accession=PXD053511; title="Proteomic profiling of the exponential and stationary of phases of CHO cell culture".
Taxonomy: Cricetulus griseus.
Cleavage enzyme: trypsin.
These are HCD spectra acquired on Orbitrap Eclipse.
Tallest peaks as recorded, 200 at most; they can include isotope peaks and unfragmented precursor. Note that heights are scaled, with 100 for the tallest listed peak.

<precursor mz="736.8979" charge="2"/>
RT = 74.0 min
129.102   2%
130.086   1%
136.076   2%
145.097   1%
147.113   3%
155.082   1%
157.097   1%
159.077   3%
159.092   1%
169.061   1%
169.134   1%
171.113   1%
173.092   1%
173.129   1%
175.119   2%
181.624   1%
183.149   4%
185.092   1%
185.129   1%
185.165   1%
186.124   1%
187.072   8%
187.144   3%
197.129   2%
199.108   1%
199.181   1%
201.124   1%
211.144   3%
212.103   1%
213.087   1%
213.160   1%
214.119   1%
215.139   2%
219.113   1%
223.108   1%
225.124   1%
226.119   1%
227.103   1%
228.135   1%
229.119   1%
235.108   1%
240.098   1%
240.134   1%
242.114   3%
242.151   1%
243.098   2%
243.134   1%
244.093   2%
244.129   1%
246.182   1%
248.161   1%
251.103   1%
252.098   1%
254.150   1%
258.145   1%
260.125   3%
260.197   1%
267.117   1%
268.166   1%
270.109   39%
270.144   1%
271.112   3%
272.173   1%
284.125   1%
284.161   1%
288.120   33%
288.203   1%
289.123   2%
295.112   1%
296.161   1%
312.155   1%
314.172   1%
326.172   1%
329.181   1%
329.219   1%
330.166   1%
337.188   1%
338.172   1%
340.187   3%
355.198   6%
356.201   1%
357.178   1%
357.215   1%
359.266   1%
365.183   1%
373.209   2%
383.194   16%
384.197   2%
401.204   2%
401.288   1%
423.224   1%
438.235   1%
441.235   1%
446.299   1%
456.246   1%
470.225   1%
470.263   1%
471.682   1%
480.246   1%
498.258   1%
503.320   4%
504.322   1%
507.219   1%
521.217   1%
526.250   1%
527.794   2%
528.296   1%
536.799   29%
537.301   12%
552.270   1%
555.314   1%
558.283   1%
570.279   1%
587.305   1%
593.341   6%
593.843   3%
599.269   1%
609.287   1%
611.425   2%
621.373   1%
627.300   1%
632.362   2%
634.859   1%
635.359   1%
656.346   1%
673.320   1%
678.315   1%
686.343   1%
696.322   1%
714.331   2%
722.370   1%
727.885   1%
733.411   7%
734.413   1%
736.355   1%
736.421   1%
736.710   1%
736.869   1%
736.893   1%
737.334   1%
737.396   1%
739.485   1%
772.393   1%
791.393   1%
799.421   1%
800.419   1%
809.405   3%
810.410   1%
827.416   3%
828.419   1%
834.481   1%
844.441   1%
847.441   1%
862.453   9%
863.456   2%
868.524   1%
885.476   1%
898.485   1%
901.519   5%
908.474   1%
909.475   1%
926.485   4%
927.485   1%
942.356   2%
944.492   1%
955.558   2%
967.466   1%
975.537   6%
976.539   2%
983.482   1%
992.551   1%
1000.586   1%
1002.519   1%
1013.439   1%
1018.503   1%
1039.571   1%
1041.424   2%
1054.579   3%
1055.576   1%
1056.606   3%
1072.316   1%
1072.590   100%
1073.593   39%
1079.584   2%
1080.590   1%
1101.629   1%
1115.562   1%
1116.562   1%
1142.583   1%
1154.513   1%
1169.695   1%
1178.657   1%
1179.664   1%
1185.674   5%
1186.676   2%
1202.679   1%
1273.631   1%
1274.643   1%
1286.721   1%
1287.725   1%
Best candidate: DATLPLETEGSLVK, probability 99%
Mods: none
Chemical formula: C64H109N15O24
Calculated mass: 1471.7770 Da
Error: +2.9 ppm
Matched intensity: 78%
Bond coverage: 12 of 13
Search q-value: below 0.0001
Order taken from the database: D1-A2
Peaks accounted for: {"129.102": "y1-H2O+", "130.086": "y1-NH3+", "145.097": "AT-CO internal", "147.113": "y1+", "155.082": "AT-H2O internal", "159.077": "a2+", "169.061": "b2-H2O+", "173.092": "AT internal", "173.129": "SL-CO internal", "183.149": "LP-CO internal", "185.165": "LV-CO internal", "187.072": "b2+", "187.144": "TL-CO internal", "197.129": "TL-H2O internal", "201.124": "SL internal", "211.144": "LP internal", "213.160": "LV internal", "215.139": "TL internal", "225.124": "LE-H2O internal", "240.134": "GSL-H2O internal", "243.134": "LE internal", "246.182": "y2+", "258.145": "GSL internal", "260.125": "a3+", "270.109": "b3-H2O+", "271.112": "b3-H2O+ 13C", "288.120": "b3+", "289.123": "b3+ 13C", "340.187": "PLE internal", "357.215": "GSLV internal", "359.266": "y3+", "373.209": "a4+", "383.194": "b4-H2O+", "384.197": "b4-H2O+ 13C", "401.204": "b4+", "441.235": "PLET internal", "446.299": "y4+", "470.263": "a5+", "480.246": "b5-H2O+", "498.258": "b5+", "503.320": "y5+", "504.322": "y5+ 13C", "527.794": "y10-H2O++", "528.296": "y10-H2O++ 13C", "536.799": "y10++", "537.301": "y10++ 13C", "570.279": "PLETE internal", "593.341": "y11++", "593.843": "y11++ 13C", "627.300": "PLETEG internal", "632.362": "y6+", "634.859": "y12-H2O++", "635.359": "y12-H2O++ 13C", "722.370": "b7-H2O+", "727.885": "precursor-H2O++", "733.411": "y7+", "734.413": "y7+ 13C", "736.893": "precursor++", "737.396": "precursor++ 13C", "844.441": "y8-H2O+", "862.453": "y8+", "863.456": "y8+ 13C", "975.537": "y9+", "976.539": "y9+ 13C", "1054.579": "y10-H2O+", "1055.576": "y10-H2O+ 13C", "1072.590": "y10+", "1073.593": "y10+ 13C", "1185.674": "y11+", "1186.676": "y11+ 13C", "1286.721": "y12+", "1287.725": "y12+ 13C"}
Further peaks fit a co-eluting peptide: YMVSGTNVYGILR, charge 2, m/z 736.88; its peaks: y1+ 175.119, y2+ 288.203, b2+ 295.112, y3+ 401.288, y5+ 621.373, y7+ 834.481, y9+ 992.551, y10+ 1079.584, y11+ 1178.657